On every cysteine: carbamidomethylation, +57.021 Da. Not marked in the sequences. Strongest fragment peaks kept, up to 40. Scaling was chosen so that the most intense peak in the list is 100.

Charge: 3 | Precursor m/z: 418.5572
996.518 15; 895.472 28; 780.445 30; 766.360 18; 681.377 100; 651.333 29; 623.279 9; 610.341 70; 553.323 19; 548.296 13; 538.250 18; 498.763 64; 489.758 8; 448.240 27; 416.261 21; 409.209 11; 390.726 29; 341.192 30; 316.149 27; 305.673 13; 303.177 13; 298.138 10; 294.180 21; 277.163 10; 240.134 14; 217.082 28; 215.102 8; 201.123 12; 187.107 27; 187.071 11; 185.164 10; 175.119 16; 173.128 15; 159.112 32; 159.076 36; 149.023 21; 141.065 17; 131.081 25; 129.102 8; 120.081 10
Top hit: ASVTDVAGHLQR 0.99
Mods: none
Chemical formula: C52H88N18O18
Calculated monoisotopic mass: 1252.6524 Da
Error: -2.1 ppm
Share of listed intensity explained: 82%
Bonds covered: 10 of 11
From protein: Volume-regulated anion channel subunit LRRC8E (LRRC8E, Q6NSJ5)
Organism: Homo sapiens
Annotation:
a2 131.081
b2-H2O 141.065
b2 159.076
int SV-CO 159.112
int VT-CO 173.128
y1 175.119
int SV 187.107
int VT 201.123
int DV 215.102
int TD 217.082
b3-H2O 240.134
y4++ 277.163
int VTD-H2O 298.138
y2 303.177
y5++ 305.673
int VTD 316.149
y6++ 341.192
y7++ 390.726
y3 416.261
y8++ 448.240
y9-H2O++ 489.758
y9++ 498.763
y10++ 548.296
y4 553.323
y5 610.341
y6 681.377
y7 780.445
y8 895.472
y9 996.518

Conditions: Taxon: Homo sapiens. Which fragmentation method? HCD.